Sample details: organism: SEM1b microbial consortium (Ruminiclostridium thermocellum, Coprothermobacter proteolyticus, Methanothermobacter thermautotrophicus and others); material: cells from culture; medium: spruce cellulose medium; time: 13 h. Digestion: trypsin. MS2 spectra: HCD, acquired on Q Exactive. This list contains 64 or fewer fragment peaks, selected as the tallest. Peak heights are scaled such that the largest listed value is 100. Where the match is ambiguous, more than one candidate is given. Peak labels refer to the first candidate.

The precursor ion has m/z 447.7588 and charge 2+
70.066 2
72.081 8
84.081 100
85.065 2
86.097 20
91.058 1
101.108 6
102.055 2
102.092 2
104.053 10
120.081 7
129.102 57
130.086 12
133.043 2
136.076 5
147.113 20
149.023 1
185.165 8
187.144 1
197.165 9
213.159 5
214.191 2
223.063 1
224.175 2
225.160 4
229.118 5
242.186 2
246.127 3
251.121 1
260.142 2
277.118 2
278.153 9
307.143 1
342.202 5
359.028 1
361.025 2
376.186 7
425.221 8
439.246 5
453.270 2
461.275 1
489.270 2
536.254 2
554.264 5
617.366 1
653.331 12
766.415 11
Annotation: 84.081 (Imm-K-NH3); 129.102 (y1-H2O+); 147.113 (y1+); 86.097 (Imm-L/I); 130.086 (y1-NH3+); 653.331 (y5+); 766.415 (y6+); 104.053 (Imm-M); 278.153 (y2+); 72.081 (Imm-V); 425.221 (y3+); 120.081 (Imm-F); 376.186 (internal VEF); 101.108 (a1+); 439.246 (precursor-NH3++); 554.264 (y4+); 342.202 (internal LVE); 225.160 (b2-NH3+); 489.270 (internal LVEF); 102.055 (Imm-E); 242.186 (b2+); 536.254 (y4-H2O+); 224.175 (b2-H2O+); 453.270 (b4-NH3+); 260.142 (y2-H2O+); 214.191 (a2+); 617.366 (b5+)
Leading candidate: KLVEFMK
Assignment confidence: 0.99
PTMs: none | Calculated mass: 893.5045 Da | Share of listed intensity explained: 85% | Bond coverage: 6 of 6 | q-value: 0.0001 | Protein match: Phosphoserine aminotransferase (serC, L7VLZ4) | Protein's organism: Thermoclostridium stercorarium | Neutral mass: 893.503 Da | Stretches of unproven order: none